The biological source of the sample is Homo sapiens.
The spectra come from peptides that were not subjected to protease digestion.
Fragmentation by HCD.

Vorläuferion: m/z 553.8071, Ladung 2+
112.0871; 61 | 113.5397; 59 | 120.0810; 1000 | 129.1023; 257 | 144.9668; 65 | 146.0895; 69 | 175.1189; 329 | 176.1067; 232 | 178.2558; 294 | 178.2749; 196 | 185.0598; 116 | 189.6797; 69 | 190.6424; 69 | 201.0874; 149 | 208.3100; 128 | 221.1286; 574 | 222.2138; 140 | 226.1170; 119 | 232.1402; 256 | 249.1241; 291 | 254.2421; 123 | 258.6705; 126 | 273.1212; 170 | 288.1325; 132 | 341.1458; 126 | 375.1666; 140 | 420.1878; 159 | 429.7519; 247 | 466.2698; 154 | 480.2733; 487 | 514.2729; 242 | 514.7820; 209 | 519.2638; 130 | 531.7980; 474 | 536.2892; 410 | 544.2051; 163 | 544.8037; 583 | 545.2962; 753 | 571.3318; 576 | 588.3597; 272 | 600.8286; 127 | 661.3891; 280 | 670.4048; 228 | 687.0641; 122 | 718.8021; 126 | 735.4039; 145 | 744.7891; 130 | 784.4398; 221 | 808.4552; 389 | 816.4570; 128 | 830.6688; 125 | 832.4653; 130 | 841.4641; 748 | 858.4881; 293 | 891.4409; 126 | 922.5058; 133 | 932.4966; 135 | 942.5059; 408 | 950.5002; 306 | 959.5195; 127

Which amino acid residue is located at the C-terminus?
Arginine, i.e. R.

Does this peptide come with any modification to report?
No, none.

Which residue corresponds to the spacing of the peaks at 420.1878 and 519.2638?
A difference of 99.0760 is observed; it matches valine (V), residue mass 99.0684.

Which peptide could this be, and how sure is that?
FTGNVSIRGR
Probability correct: 99%

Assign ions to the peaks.
- 120.0810: imm(F)
- 545.2962: prec-NH3^2
- 841.4641: y8-NH3
- 544.8037: prec-H2O^2
- 571.3318: y5-NH3
- 221.1286: a2
- 480.2733: y9^2
- 942.5059: y9-NH3
- 175.1189: y1
- 858.4881: y8
- 249.1241: b2
- 588.3597: y5
- 232.1402: y2
- 429.7519: y8^2
- 670.4048: y6-NH3
- 784.4398: y7-NH3
- 273.1212: TGN internal
- 420.1878: b4
- 932.4966: b9
- 288.1325: b3-H2O
- 519.2638: b5
- 112.0871: imm(R-NH3)

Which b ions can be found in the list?
b2, b4, b5 and b9.

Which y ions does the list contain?
y1, y2, y5, y8 and y9.

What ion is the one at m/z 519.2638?
The identity of the m/z 519.2638 peak is b5: the first 5 residues (FTGNV), charge 1+.